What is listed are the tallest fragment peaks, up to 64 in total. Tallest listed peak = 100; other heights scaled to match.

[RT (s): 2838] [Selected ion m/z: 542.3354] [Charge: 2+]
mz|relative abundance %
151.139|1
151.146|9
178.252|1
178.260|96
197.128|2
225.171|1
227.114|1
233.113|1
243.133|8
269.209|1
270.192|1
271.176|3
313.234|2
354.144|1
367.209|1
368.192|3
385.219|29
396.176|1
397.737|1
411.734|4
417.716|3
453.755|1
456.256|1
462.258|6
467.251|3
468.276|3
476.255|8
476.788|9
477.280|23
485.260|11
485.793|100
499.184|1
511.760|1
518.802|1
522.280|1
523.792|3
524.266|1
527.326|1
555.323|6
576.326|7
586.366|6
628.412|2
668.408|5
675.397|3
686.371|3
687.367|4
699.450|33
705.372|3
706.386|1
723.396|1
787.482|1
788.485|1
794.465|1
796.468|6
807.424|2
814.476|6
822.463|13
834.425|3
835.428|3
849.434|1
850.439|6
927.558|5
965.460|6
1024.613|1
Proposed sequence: RLDAVLQRI - 0.99
Mods: none; Theoretical neutral mass: 1082.6560 Da; Error: +0.2 ppm; Explained intensity: 24%; Bonds covered: 8 of 8; Precursor neutral mass: 1082.656 Da; Order not shown by the fragments: none
Peak labels: 270.192: b2, 271.176: y2-NH3, 367.209: b3-H2O, 368.192: b3-NH3, 385.219: b3, 456.256: b4, 468.276: b8-NH3++, 476.788: b8++, 527.326: a5, 555.323: b5, 628.412: y5, 668.408: b6, 699.450: y6, 796.468: b7, 814.476: y7, 927.558: y8

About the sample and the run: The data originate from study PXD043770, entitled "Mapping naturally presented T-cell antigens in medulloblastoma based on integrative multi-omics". The biological material was derived from Homo sapiens. Recorded for this sample: material: brain tumor tissue; clinical group: medulloblastoma; extract: HLA class I immunoprecipitation (W6/32). The spectra come from peptides that were not subjected to protease digestion. The peptide ions were fragmented by CID; the mass spectrometer was Orbitrap Fusion Lumos.